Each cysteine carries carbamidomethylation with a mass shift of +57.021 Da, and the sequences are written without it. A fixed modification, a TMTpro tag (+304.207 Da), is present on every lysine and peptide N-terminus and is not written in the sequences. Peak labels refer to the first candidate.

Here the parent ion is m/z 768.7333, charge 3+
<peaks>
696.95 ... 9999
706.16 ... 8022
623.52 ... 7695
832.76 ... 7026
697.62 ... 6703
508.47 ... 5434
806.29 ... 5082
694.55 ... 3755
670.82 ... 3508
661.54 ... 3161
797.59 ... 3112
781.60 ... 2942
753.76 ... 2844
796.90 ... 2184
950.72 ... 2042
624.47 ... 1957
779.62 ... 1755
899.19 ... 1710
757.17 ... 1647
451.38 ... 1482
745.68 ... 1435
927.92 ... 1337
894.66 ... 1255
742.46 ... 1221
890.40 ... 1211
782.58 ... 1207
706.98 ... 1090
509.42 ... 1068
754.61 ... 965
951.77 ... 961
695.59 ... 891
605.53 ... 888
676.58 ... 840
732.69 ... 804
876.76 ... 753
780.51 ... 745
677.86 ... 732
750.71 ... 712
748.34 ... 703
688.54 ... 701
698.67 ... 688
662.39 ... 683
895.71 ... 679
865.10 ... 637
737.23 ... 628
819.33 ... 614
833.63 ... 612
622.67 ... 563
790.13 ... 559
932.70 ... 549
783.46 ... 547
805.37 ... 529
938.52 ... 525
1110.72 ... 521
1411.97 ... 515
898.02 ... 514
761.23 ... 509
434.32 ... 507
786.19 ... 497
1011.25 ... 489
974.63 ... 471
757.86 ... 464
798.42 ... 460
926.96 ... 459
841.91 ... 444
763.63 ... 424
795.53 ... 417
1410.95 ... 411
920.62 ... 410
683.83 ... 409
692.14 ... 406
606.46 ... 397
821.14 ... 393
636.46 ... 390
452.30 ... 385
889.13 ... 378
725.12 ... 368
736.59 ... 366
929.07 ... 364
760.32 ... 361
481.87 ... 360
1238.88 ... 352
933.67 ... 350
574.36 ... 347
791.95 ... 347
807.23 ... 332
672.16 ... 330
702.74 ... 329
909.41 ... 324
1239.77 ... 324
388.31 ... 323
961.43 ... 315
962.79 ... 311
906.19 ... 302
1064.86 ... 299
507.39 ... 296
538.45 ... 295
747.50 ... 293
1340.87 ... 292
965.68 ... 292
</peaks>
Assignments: y1 = 451.38 | y2 = 508.47 | y3 = 623.52 | y4 = 694.55 | y5 = 781.60 | y6 = 894.66 | y7 = 965.68 | b1 = 434.32 | b3 = 636.46 | b6 = 950.72 | b7 = 1110.72 | b10²⁺ = 706.16 | b12²⁺ = 806.29 | b14²⁺ = 899.19 | y3-H2O = 605.53 | y4-H2O = 676.58 | b9-H2O²⁺ = 661.54 | b10-H2O²⁺ = 696.95 | b11-H2O²⁺ = 753.76 | b13-H2O²⁺ = 832.76 | y1 iso1 = 452.30 | y2 iso1 = 509.42 | y3 iso1 = 624.47 | y4 iso1 = 695.59 | y5 iso1 = 782.58 | y6 iso1 = 895.71 | b6 iso1 = 951.77
Possible peptides:
- EAMNSICQTALSADGK | 99%
Modified residues: only the fixed ones
Formula: C83[13C]14H164N22[15N]4O33S2
Monoisotopic mass: 2303.1747 Da
Intensity explained: 57%
Bonds covered: 11 of 15
Organism: Homo sapiens
Neutral mass: 2303.178 Da

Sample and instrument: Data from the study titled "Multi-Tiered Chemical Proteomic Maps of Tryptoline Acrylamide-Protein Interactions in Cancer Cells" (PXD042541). The biological material was derived from Homo sapiens. Sample conditions: strain: Ramos; material: cells. Enzyme: trypsin. MS2 fragmentation method: CID. Fragments were measured at unit resolution, so match them within 0.5 m/z.